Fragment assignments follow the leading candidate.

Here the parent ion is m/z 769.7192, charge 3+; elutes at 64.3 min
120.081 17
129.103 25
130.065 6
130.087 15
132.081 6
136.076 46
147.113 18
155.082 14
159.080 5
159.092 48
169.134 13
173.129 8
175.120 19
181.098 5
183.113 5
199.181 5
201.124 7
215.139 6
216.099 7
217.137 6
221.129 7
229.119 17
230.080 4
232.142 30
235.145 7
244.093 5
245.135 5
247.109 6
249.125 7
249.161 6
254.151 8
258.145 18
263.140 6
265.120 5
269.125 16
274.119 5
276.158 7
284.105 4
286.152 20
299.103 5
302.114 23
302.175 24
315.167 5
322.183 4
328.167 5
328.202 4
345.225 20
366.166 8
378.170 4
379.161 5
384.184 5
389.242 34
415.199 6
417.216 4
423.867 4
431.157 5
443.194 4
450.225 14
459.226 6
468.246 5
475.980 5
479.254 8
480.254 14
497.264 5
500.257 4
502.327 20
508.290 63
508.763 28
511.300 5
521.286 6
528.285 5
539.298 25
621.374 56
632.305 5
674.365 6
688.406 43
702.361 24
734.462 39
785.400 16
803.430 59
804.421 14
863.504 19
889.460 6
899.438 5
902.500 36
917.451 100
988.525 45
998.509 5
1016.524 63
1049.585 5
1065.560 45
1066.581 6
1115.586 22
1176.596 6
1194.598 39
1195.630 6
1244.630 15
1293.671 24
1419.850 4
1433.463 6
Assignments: y1 +R (175.120), y2 +G (232.142), y3 +I (345.225), y4 +Y (508.290), y5 +I (621.374), y6 +L (734.462), y7 +E (863.504), y8 +W (1049.585), y13++ (803.430), b2 +LM (245.135), y3-NH3 (328.202), a2 (217.137), int(LDW) (415.199), int(DWE) (431.157), immonium Y (136.076), immonium W (159.092)
Ranking:
#1 LMDNIDQAQ[Deamidated]LDWELIYIGR (confidence 0.40)
#2 LMDN[Deamidated]IDQAQLDWELIYIGR (confidence 0.30)
#3 LMDNIDQ[Deamidated]AQLDWELIYIGR (confidence 0.20)
#4 LMDNIDQAQLDWELIYIGR selected as M+1 (confidence 0.10)
Protein: Procollagen galactosyltransferase 2 (COLGALT2, Q8IYK4) | Protein positions: 452-470 | Organism: Homo sapiens | Neutral mass: 2306.136 Da

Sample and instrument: The sample comes from Homo sapiens. Proteolysis was carried out with trypsin. Fragmentation by HCD.